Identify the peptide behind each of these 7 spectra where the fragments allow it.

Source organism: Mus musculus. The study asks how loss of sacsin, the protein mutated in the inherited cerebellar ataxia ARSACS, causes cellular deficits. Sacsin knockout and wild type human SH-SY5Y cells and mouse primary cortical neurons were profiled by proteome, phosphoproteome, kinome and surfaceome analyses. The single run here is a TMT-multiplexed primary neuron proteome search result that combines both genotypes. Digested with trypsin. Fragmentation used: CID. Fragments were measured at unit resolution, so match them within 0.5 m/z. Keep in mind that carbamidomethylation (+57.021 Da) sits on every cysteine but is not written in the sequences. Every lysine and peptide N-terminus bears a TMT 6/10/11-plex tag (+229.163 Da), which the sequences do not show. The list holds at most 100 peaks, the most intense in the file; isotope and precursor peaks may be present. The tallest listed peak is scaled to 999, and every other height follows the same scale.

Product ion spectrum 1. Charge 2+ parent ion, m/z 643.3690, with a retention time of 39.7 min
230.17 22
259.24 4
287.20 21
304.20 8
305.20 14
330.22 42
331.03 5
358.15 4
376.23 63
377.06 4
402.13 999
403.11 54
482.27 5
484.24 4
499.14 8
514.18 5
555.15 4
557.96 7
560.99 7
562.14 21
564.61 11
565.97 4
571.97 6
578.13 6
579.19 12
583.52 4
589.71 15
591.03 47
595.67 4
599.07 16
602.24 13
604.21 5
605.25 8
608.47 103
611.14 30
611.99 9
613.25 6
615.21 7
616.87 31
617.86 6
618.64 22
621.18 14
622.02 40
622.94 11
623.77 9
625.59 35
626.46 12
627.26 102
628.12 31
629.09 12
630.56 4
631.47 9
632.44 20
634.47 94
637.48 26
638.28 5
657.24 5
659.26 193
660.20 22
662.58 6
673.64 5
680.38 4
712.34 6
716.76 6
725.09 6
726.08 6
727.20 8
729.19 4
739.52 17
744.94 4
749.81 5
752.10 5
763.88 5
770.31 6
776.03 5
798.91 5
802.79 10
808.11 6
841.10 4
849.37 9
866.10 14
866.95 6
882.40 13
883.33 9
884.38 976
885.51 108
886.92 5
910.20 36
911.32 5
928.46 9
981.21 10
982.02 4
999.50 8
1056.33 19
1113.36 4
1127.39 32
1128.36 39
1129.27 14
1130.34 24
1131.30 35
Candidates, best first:
* GDPQPWK [strong]
Assigned peaks: y1 376.23, y2 562.14, y3 659.26, y5 884.38, b1 287.20, b2 402.13, b4 627.26, p-H2O++ 634.47, y1 isotope 377.06, b2 isotope 403.11, b4 isotope 628.12, y3 isotope 660.20, y5 isotope 885.51

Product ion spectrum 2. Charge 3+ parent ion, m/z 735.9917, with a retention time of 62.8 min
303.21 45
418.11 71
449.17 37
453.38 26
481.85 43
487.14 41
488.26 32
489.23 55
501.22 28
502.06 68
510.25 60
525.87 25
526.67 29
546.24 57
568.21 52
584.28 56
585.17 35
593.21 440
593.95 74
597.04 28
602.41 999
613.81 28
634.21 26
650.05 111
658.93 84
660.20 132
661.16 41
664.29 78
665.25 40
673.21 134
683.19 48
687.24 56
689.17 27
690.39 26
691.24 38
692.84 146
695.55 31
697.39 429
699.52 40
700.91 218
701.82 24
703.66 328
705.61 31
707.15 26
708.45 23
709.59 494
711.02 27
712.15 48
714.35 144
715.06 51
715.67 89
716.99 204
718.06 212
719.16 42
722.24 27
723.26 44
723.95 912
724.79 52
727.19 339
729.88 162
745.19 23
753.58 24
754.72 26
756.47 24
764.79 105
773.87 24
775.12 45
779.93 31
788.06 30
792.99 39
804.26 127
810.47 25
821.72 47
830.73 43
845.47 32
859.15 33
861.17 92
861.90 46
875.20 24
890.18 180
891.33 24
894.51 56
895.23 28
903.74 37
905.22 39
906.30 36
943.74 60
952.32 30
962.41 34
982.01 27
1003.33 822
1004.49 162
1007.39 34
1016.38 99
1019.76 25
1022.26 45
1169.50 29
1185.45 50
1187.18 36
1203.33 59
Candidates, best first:
* AYS(+79.97)GSDLPSGTGSGGGGADGAR [weak]
* AYSGS(+79.97)DLPSGTGSGGGGADGAR [very weak]
* AY(+79.97)SGSDLPSGTGSGGGGADGAR [very weak]
Positional isomers that this scan does not fully resolve.
Assigned peaks, taking the likeliest candidate: y4 418.11, y6 546.24, y8 660.20, y10 804.26, y11 861.17, y12 962.41, y15 1203.33, y15++ 602.41, y16++ 658.93, b5 775.12, b6 890.18, b7 1003.33, b11++ 673.21, b21++ 1016.38, y15-H2O++ 593.21, b12-H2O++ 692.84, b14-H2O++ 764.79, p-H3PO4+++ 703.66, p-H2O+++ 729.88, y8 isotope 661.16, b6 isotope 891.33, b7 isotope 1004.49

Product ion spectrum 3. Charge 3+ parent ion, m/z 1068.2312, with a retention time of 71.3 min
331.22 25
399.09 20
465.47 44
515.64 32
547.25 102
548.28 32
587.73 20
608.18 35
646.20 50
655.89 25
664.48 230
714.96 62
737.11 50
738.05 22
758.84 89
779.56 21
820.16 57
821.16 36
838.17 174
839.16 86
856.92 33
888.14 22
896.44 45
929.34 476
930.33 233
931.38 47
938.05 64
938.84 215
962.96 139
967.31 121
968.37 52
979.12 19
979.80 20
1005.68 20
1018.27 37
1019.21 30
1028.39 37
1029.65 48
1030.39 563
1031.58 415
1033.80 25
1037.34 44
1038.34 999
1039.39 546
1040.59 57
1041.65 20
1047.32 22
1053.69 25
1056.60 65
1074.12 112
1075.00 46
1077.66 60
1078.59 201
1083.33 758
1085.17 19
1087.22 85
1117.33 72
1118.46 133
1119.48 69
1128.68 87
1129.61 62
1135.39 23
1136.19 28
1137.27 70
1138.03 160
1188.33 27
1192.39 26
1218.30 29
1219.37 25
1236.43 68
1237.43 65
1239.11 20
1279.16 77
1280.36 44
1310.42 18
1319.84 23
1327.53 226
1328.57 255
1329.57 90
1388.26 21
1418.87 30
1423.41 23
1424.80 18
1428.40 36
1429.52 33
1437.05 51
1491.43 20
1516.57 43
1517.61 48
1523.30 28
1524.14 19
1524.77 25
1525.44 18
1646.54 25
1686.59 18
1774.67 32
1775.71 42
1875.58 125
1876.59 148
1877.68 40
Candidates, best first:
* TPPDQQAAPGPQVEETPTVTPWVGNK [very strong]
Assigned peaks: y3 547.25, y4 646.20, y6 929.34, y7 1030.39, y7++ 515.64, y10 1327.53, y10++ 664.48, y18++ 1083.33, y19++ 1118.46, y24++ 1388.26, b6 896.44, b7 967.31, b8 1038.34, b9 1135.39, b10 1192.39, b13 1516.57, b13++ 758.84, b15 1774.67, b16++ 938.84, b18++ 1037.34, b19++ 1087.22, b20++ 1138.03, b22++ 1279.16, b23++ 1328.57, y18-H2O++ 1074.12, b9-H2O 1117.33, b18-H2O++ 1028.39, b20-H2O++ 1128.68, y3 isotope 548.28, y6 isotope 930.33, b7 isotope 968.37, y7 isotope 1031.58, b8 isotope 1039.39, b13 isotope 1517.61, b15 isotope 1775.71

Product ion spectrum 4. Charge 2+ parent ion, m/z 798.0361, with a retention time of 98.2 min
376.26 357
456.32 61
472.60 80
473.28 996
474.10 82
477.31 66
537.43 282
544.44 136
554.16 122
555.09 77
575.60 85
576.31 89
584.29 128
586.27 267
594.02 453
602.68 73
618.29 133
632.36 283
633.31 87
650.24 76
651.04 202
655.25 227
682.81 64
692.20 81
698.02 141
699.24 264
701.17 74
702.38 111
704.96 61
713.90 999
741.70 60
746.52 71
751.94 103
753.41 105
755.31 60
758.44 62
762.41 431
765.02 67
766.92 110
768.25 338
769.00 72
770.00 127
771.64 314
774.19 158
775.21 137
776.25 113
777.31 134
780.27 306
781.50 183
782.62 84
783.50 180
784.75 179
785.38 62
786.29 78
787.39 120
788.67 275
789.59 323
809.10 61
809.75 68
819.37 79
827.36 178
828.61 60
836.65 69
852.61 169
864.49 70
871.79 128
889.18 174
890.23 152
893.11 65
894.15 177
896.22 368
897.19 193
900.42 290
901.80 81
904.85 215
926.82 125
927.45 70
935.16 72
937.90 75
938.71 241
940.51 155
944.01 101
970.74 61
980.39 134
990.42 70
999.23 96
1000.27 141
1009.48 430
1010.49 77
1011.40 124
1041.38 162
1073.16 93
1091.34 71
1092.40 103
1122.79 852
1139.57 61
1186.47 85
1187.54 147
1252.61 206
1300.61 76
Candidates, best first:
* ILQAIQLLPK [very strong]
Assigned peaks: y1 376.26, y2 473.28, y3 586.27, y4 699.24, y5 827.36, y6 940.51, y7 1011.40, y8 1139.57, y9 1252.61, b3 584.29, b4 655.25, b5 768.25, b6 896.22, b7 1009.48, b8 1122.79, y2 isotope 474.10, b6 isotope 897.19, b7 isotope 1010.49

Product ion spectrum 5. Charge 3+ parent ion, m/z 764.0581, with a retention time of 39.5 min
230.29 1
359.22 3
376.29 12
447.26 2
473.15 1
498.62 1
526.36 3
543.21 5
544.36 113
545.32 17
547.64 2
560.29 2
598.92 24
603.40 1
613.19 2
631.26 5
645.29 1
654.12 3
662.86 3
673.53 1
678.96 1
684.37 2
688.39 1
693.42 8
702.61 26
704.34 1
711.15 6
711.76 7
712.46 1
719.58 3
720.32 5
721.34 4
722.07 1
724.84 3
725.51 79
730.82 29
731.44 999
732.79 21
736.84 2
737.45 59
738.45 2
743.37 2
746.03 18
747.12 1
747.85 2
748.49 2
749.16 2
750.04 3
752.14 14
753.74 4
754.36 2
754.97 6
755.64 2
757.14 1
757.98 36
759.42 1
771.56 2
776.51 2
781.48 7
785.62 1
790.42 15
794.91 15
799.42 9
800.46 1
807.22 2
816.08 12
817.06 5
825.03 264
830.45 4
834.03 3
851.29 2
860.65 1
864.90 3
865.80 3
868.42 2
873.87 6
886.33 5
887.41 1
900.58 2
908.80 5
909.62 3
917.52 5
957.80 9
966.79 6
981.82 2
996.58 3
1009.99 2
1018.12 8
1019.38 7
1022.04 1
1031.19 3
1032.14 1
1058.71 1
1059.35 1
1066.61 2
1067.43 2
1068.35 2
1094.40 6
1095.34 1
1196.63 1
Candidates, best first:
* ENSAAPSPGRPQSAS(+79.97)PAK [moderate]
Assigned peaks: y3 544.36, b10++ 598.92, y12-H2O++ 737.45, b15-H3PO4++ 825.03, p-H3PO4+++ 731.44, p-H2O+++ 757.98, y3 isotope 545.32

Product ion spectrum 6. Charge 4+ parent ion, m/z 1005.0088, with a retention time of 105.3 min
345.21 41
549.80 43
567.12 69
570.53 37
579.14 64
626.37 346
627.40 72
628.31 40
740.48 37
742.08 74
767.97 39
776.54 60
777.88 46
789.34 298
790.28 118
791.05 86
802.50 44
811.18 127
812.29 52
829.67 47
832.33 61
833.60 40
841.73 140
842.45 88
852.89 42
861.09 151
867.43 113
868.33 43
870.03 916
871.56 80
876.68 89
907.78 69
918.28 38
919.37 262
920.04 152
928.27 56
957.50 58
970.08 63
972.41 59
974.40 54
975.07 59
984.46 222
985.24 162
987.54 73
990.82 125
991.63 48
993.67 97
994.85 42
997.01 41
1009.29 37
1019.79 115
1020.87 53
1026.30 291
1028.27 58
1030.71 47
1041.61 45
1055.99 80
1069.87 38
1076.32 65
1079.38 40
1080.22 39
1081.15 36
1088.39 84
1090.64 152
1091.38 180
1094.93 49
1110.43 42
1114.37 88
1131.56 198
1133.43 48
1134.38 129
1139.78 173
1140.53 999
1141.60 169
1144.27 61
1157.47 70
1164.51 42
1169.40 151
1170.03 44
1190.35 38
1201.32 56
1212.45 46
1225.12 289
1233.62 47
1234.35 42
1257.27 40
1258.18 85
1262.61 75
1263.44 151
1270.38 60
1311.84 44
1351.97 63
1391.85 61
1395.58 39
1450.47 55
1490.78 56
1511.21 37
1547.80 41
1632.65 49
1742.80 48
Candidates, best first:
* TFTPIPCSEFAASIDLAEVGPQSAEATGEGQPLALGR [strong]
Assigned peaks: y3 345.21, y6 626.37, y8 811.18, y12 1169.40, y17++ 841.73, y18++ 870.03, y19++ 919.37, y20++ 984.46, y21++ 1019.79, y25++ 1233.62, b3 579.14, b5 789.34, b9 1262.61, b18++ 1090.64, b19++ 1140.53, y6 isotope 627.40, b5 isotope 790.28, y8 isotope 812.29

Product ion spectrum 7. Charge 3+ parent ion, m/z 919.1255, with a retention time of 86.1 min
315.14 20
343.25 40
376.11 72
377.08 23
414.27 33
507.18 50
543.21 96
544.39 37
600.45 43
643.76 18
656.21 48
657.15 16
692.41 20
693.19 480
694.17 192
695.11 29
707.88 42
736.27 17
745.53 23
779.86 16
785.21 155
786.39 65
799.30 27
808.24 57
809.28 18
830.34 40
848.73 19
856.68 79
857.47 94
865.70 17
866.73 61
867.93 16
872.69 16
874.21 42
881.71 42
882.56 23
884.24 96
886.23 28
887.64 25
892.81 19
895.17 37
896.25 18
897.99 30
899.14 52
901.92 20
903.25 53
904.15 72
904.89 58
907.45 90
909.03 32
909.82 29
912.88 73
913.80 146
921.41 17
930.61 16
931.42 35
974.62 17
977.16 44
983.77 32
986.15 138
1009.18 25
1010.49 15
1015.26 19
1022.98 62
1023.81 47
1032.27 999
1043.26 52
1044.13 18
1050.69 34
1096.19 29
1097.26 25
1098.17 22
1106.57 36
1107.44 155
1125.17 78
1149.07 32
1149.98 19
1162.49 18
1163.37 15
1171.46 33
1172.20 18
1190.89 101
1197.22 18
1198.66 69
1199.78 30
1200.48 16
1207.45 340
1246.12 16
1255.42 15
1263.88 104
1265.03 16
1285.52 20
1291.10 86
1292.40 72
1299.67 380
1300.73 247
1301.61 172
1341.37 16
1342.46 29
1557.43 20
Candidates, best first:
* IAELEEERSQGSTSNSDWMK [very strong]
Assigned peaks: y1 376.11, y2 507.18, y3 693.19, y4 808.24, y5 895.17, y13++ 856.68, y15++ 986.15, y17++ 1107.44, y19++ 1207.45, b1 343.25, b2 414.27, b3 543.21, b4 656.21, b5 785.21, b7 1043.26, b10++ 707.88, b13++ 830.34, b17++ 1032.27, b18++ 1125.17, b19++ 1190.89, a1 315.14, y1 isotope 377.08, b3 isotope 544.39, b4 isotope 657.15, y3 isotope 694.17, b5 isotope 786.39, y4 isotope 809.28, y5 isotope 896.25, b7 isotope 1044.13